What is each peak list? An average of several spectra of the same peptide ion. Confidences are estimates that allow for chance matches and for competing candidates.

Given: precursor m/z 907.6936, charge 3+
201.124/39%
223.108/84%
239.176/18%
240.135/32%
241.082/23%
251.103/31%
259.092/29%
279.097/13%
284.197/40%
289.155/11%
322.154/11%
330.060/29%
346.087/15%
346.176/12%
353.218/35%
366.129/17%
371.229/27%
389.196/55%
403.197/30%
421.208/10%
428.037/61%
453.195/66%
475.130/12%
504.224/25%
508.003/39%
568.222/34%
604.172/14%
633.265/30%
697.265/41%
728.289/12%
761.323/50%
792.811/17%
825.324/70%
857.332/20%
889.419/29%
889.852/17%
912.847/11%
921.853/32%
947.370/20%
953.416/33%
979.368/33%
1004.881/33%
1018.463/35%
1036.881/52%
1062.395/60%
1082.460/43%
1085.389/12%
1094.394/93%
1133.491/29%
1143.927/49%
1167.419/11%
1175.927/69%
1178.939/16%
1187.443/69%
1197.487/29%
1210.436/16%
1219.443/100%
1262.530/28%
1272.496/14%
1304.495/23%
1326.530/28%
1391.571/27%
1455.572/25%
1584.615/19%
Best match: LGLSYDDDEEEEEDEKQEDMM(+15.99)R
Confidence: 0.75
Alternatives: LGLSYDDDEEEEEDEKQEDM(+15.99)MR (prob. 0.25)
Species: Escherichia coli
Fragment annotation (best match):
  201.124 int(LS)
  223.108 int(SY-CO)
  241.082 int(EE-H2O)
  251.103 int(SY)
  259.092 int(EE)
  279.097 int(YD)
  284.197 b3
  322.154 y2
  346.087 int(DDD)
  353.218 b4-H2O
  366.129 int(SYD)
  371.229 b4
  389.196 y3-CH4SO
  421.208 int(GLSY)
  453.195 y3
  475.130 int(DDDE)
  504.224 y4-CH4SO
  568.222 y4
  633.265 y5-CH4SO
  697.265 y5
  728.289 y11^2
  761.323 y6-CH4SO
  792.811 y12^2
  825.324 y6
  857.332 y13^2
  889.419 y7-CH4SO
  889.852 y14-CH4SO^2
  912.847 y14-H2O^2
  921.853 y14^2
  947.370 y15-CH4SO^2
  953.416 y7
  979.368 y15^2
  1004.881 y16-CH4SO^2
  1018.463 y8-CH4SO
  1036.881 y16^2
  1062.395 y17-CH4SO^2
  1082.460 y8
  1085.389 y17-H2O^2
  1094.394 y17^2
  1133.491 y9-CH4SO
  1143.927 y18-CH4SO^2
  1167.419 y18-NH3^2
  1175.927 y18^2
  1187.443 y19-CH4SO^2
  1197.487 y9
  1210.436 y19-H2O^2
  1219.443 y19^2
  1262.530 y10-CH4SO
  1272.496 y21-CH4SO^2
  1304.495 y21^2
  1326.530 y10
  1391.571 y11-CH4SO
  1455.572 y11
  1584.615 y12

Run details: The material is from Escherichia coli. Spectra were acquired by HCD fragmentation.